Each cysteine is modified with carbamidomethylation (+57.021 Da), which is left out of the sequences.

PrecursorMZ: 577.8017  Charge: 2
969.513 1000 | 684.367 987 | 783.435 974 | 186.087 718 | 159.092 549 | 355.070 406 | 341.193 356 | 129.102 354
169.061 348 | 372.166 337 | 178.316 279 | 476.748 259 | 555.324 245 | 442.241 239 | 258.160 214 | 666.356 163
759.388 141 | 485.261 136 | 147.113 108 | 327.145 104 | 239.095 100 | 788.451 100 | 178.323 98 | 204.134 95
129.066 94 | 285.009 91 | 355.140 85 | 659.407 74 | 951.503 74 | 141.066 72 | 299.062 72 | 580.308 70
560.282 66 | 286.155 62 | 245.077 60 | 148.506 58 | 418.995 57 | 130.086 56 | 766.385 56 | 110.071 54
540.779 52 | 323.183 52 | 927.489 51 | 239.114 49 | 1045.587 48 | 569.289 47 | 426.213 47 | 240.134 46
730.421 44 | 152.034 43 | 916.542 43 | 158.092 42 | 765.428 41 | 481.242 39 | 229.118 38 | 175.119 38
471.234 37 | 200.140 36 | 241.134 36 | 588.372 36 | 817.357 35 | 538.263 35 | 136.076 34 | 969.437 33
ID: GQWVELTHGK (confidence 0.99)
Mods: none
Molecular formula: C52H79N15O15
Precursor mass error: +0.7 ppm
Share of listed intensity explained: 75%
Backbone bonds with an ion: 8 of 9
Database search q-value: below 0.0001
Order not fixed by the main ion series: G1-Q2
Peak labels:
110.07: Imm-H
129.10: y1-H2O
130.09: y1-NH3
147.11: y1
158.09: a2
159.09: Imm-W
169.06: b2-NH3
186.09: b2
204.13: y2
229.12: internal VE
239.11: internal TH
258.16: internal WV-CO
286.16: internal WV
323.18: y3-H2O
341.19: y3
355.14: b3-NH3
372.17: b3
442.24: y4
471.23: b4
476.75: y8-NH3++
481.24: internal ELTH
485.26: y8++
540.78: y9-NH3++
555.32: y5
569.29: p-NH3++
666.36: y6-H2O
684.37: y6
765.43: y7-H2O
783.44: y7
951.50: y8-H2O
969.51: y8

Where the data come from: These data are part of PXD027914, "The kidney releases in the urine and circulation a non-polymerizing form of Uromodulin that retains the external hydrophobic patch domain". The protease here was trypsin. MS/MS fragmentation: HCD.